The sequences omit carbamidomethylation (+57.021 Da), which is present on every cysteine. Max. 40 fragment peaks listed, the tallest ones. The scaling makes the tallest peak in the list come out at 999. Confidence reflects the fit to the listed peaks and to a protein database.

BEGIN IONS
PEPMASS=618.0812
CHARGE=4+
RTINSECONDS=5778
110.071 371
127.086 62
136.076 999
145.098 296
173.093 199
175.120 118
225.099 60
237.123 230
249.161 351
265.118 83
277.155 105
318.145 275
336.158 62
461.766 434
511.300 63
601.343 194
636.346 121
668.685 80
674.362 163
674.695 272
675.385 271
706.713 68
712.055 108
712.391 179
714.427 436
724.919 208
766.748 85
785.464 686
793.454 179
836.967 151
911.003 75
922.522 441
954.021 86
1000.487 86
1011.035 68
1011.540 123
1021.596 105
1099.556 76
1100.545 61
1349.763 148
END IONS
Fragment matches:
175.120,y1 +R
601.343,y5
714.427,y6 +I
785.464,y7 +A
922.522,y8 +H
461.766,y8++
1021.596,y9 +V
511.300,y9++
1349.763,y13
675.385,y13++
724.919,y14++ +V
793.454,y15++ +H
836.967,y16++ +S
954.021,y18++ +SF
636.346,y18+++
1011.035,y19++ +N
674.362,y19+++
712.055,y20+++ +L
173.093,b2 +AT
336.158,b3 +Y
318.145,b3-H2O
145.098,a2
225.099,internal SH
237.123,internal TY-CO
249.161,internal YL-CO
265.118,internal TY
277.155,internal YL
110.071,Imm-H
136.076,Imm-Y
674.695,y19+++ isotope
712.391,y20+++ isotope
1011.540,y19++ isotope
Suggested sequence: ATYLNSFSHVGTGIVHAINNVVR (very high)
Mods: none
Molecular formula: C110H173N33O32
Calculated mass: 2468.2924 Da
Intensity explained: 93%
Backbone bonds with an ion: 14 of 22
Species: Mus musculus
Precursor neutral mass: 2468.296 Da
Stretches of unproven order: A1-T2, S6-F7, G11-I14, N19-V22

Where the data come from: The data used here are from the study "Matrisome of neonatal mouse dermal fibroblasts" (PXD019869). The sample was obtained from Mus musculus. Sample details: material: extracellular matrix deposited by neonatal dermal fibroblasts; genotype: wild type; extract: decellularized matrix, urea solubilized, deglycosylated, Lys-C/trypsin digest. Enzymatic digestion was performed using trypsin. The mass spectrometer was LTQ Orbitrap Velos.